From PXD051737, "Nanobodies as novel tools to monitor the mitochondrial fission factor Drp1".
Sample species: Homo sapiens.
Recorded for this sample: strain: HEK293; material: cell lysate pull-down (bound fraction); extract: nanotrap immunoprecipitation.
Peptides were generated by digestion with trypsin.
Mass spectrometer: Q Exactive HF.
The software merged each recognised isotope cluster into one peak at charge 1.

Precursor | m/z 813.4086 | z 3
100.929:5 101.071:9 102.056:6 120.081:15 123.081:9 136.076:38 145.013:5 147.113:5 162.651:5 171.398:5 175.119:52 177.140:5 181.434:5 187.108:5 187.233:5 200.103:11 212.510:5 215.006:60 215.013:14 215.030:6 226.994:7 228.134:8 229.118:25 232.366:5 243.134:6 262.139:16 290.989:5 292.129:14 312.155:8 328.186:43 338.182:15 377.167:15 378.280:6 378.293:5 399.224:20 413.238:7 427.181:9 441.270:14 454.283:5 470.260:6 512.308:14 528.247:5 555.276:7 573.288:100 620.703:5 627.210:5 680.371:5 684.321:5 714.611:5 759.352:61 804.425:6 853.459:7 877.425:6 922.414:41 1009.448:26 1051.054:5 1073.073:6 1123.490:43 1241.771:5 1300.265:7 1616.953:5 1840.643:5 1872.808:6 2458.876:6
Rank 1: IN[+0.9840]VLAAQYQSLLNSYGEPVDDK (confidence 0.98)
Formula: C108H168N26O38; Precursor mass error: +1.1 ppm; Backbone bonds with an ion: 12 of 21; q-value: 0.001; From protein: Dynamin-1-like protein (DNM1L, O00429); Residues whose order the peaks leave open: I1-N2, A6-L12, G16-E17, P18-V19
Ion assignments:
y5: 573.288
y7: 759.352
y10: 1123.490
b3: 328.186
y8: 922.414
immonium Y: 136.076
y9: 1009.448
b2: 229.118
internal N[+0.9840]VLA: 399.224
y2: 262.139
y3: 377.167
b5: 512.308
b4: 441.270
internal QY: 292.129
internal AQ: 200.103
immonium Q: 101.071
internal PVDD: 427.181
internal PVD: 312.155
internal LN: 228.134
y5-H2O: 555.276
immonium E: 102.056
y1: 147.113
y6-H2O: 684.321